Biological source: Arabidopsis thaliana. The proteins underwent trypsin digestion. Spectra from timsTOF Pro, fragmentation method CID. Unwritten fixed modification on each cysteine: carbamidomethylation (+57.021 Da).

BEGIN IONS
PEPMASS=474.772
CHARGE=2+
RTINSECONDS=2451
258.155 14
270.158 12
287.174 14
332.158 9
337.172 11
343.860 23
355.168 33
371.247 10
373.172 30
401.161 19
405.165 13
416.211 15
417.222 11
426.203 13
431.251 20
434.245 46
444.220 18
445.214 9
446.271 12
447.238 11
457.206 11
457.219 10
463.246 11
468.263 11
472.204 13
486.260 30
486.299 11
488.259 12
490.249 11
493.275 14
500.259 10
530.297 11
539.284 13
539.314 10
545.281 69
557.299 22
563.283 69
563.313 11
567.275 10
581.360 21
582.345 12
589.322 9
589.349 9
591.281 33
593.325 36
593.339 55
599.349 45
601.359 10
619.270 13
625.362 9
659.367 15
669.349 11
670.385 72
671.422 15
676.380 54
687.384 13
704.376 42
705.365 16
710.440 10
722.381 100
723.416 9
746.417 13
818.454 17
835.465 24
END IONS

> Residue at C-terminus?
Leucine or isoleucine (L/I)

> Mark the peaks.
593.339 is y5, 722.381 is y6, 835.465 is y7, 599.349 is b5, 670.385 is b6, 704.376 is y6-H2O, 486.260 is LEKD internal

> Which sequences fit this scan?
LLEKDAFL
P(correct): 99%

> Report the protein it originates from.
Ankyrin repeat domain-containing protein 2A (AKR2A, Q9SAR5), residues 335 to 342 (not unique: other genes encoding it, 4).

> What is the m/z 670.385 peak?
m/z 670.385 is identified as b6, representing the first 6 residues (LLEKDA), charge 1+.

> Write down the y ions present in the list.
y5, y6 and y7.

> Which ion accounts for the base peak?
For m/z 722.381, the assignment is y6: the last 6 residues (EKDAFL), charge 1+.